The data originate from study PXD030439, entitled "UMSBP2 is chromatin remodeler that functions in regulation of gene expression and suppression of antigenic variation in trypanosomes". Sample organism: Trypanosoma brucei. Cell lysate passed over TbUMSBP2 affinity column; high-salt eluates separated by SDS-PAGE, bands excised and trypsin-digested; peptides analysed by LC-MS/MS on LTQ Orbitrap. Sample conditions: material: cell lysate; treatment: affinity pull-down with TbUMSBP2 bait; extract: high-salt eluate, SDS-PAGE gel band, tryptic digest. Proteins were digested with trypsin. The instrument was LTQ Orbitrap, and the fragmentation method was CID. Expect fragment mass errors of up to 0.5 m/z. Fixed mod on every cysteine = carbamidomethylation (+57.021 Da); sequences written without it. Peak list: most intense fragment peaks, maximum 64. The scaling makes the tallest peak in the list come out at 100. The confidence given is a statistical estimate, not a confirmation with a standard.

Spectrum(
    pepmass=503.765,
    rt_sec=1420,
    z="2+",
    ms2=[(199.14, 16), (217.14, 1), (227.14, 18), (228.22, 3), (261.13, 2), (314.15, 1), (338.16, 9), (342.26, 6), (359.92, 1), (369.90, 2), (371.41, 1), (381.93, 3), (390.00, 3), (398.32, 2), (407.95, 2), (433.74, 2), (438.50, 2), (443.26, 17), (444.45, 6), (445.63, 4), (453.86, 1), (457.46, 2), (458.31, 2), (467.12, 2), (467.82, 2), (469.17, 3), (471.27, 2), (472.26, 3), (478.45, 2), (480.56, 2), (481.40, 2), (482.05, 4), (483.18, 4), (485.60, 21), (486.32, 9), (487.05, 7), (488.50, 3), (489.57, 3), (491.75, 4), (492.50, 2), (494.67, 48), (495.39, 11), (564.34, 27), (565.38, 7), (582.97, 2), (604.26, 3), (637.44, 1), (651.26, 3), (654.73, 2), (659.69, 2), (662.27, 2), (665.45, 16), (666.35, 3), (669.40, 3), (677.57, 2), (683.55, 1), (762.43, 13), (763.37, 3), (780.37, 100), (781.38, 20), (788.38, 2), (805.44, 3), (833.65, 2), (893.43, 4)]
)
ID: LLDTPEYR (very high)
Elemental formula: C45H71N11O15 | Calculated monoisotopic mass: 1005.5131 Da | Protein match: Fatty acyl CoA synthetase, putative (Tb10.70.4200, Q38BS1) | Position in protein: 494-501 | Organism: Trypanosoma brucei | Observed mass: 1005.515 Da | Order taken from the database: P5-E6, Y7-R8
Identified fragments:
199.14,a2+
227.14,b2+
338.16,y2+
342.26,b3+
443.26,b4+
444.45,b4+ M+1
494.67,prec-H2O++
564.34,y4+
565.38,y4+ M+1
651.26,b6-H2O+
665.45,y5+
666.35,y5+ M+1
669.40,b6+
762.43,y6-H2O+
780.37,y6+
781.38,y6+ M+1
893.43,y7+